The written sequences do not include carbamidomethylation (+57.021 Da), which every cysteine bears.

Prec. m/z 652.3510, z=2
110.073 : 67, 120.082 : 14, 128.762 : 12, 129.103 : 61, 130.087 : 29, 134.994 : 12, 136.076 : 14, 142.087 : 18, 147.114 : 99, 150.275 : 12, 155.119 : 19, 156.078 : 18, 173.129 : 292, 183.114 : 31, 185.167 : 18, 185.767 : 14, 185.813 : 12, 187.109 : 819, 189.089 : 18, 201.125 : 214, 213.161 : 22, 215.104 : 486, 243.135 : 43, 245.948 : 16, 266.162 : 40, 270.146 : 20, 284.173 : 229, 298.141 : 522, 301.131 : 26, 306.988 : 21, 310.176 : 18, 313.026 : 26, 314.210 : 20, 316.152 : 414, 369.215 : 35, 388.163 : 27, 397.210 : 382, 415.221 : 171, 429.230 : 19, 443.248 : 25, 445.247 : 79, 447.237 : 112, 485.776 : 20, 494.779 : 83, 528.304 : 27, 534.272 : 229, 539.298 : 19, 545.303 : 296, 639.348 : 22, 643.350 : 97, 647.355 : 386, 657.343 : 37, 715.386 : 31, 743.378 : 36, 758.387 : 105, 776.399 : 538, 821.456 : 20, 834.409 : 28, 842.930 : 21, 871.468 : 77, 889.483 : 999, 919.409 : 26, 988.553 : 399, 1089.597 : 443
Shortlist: {"DVTVLELSYHK": "99%"}
Chemical formula: C59H94N14O19 | Calculated monoisotopic mass: 1302.6820 Da | Error: +4.2 ppm | Matched intensity: 94% | Protein match: Parafibromin (CDC73, Q6P1J9) | Organism: Homo sapiens
Fragment annotation: 147.114 y1; 284.173 y2; 447.237 y3; 534.272 y4; 647.355 y5; 776.399 y6; 889.483 y7; 445.247 y7++; 988.553 y8; 494.779 y8++; 1089.597 y9; 545.303 y9++; 215.104 b2; 316.152 b3; 415.221 b4; 528.304 b5; 657.343 b6; 129.103 y1-H2O; 130.087 y1-NH3; 266.162 y2-H2O; 429.230 y3-H2O; 758.387 y6-H2O; 871.468 y7-H2O; 485.776 y8-H2O++; 298.141 b3-H2O; 397.210 b4-H2O; 187.109 a2; 643.350 prec-H2O++; 173.129 internal VT-CO; 183.114 internal VT-H2O; 185.167 internal VL-CO; 201.125 internal VT; 213.161 internal VL; 243.135 internal LE; 301.131 internal YH; 314.210 internal TVL; 388.163 internal SYH; 110.073 H immonium; 136.076 Y immonium

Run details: Sample: Homo sapiens. For these spectra the fragmentation method was HCD.